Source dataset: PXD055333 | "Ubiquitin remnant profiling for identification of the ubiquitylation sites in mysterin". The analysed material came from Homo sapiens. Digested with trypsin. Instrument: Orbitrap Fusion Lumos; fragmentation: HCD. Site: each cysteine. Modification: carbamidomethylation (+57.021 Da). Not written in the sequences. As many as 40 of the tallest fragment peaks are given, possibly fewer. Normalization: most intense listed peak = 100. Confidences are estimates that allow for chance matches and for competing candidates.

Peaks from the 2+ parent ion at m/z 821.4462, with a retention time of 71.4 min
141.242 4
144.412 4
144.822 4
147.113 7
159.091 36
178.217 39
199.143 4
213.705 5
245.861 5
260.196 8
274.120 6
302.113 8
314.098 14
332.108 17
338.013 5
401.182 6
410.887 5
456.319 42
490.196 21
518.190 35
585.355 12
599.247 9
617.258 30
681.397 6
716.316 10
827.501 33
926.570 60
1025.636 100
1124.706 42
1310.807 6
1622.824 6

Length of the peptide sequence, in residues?
Residue count: 13.

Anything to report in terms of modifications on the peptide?
Modified: yes (a diglycine remnant of ubiquitin on K8).

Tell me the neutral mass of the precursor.
1640.878 Da, from (m/z − 1.00728) × 2.

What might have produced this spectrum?
DTDWVVVK(gg)EPVIK (99%)

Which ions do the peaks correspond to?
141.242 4 n/a
144.412 4 n/a
144.822 4 n/a
147.113 7 y1
159.091 36 Imm-W
178.217 39 n/a
199.143 4 int. VV
213.705 5 n/a
245.861 5 n/a
260.196 8 y2
274.120 6 int. DW-CO
302.113 8 int. DW
314.098 14 b3-H2O
332.108 17 b3
338.013 5 n/a
401.182 6 int. DWV
410.887 5 n/a
456.319 42 y4
490.196 21 a4
518.190 35 b4
585.355 12 n/a
599.247 9 b5-H2O
617.258 30 b5
681.397 6 n/a
716.316 10 n/a
827.501 33 y6
926.570 60 y7
1025.636 100 y8
1124.706 42 y9
1310.807 6 n/a
1622.824 6 n/a

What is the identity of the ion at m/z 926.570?
That's y7 at m/z 926.570, in other words the last 7 residues (VKEPVIK), charge 1+.

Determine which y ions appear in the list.
y1, y2, y4, y6, y7, y8 and y9.

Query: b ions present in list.
b3, b4 and b5.